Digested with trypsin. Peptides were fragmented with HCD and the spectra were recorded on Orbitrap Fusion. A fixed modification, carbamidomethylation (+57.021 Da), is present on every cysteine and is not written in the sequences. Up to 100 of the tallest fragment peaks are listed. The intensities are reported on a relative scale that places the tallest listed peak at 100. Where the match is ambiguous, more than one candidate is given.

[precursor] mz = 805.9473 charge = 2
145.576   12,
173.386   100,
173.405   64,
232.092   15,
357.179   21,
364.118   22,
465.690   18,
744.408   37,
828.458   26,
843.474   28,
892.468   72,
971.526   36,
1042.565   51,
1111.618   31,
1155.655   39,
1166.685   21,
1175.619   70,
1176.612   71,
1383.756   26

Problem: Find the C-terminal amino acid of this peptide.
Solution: That is arginine (R).

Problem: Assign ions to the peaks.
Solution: y7 at 744.41, y8 +V at 843.47, y9 +Q at 971.53, y10 +A at 1042.57, y11 +L at 1155.66, y13 +EV at 1383.76, b3 +VQE at 357.18

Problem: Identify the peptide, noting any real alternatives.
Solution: VQEVLAQVSANPTVR
Estimated probability: 99%

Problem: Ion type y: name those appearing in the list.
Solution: y7, y8, y9, y10, y11 and y13.

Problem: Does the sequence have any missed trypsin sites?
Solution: None present.